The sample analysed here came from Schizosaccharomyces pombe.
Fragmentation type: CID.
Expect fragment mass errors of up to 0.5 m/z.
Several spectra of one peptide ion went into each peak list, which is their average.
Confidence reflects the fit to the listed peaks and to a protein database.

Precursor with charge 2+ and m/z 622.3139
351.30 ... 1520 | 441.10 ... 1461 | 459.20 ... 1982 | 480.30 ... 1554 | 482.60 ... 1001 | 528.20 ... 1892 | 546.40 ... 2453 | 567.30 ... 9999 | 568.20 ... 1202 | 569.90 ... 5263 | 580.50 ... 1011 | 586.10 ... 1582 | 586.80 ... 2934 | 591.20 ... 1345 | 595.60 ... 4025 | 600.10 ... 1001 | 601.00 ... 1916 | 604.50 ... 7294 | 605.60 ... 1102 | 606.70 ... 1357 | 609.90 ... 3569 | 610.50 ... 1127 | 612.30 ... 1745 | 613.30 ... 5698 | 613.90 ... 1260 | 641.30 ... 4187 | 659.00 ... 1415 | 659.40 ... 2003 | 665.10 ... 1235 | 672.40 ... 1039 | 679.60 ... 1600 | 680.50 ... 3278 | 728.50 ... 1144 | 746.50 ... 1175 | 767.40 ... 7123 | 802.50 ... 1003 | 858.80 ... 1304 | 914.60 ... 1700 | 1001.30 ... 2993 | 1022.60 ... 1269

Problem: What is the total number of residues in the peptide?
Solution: A total of 11 residues.

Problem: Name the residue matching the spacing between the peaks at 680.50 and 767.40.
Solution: The interval measures 86.90 and matches serine (S), residue mass 87.03.

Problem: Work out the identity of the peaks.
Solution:
- y5, 567.30
- y7, 767.40
- precursor-H2O++, 613.30
- y6, 680.50
- b5-H2O, 546.40
- b6-H2O, 659.40
- b4-H2O, 459.20
- y8, 914.60
- y4, 480.30
- y3, 351.30
- b9-H2O, 1022.60
- y5 iso1, 568.20
- b7-H2O, 746.50

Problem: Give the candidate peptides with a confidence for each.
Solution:
1. ELSFSISEFGK [0.99]

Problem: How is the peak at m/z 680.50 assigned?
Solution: mz=680.50; ion=y6; description=the last 6 residues (ISEFGK), charge 1+

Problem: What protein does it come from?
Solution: Protein MON2 homolog (mon2, Q09853), residues 1158 to 1168.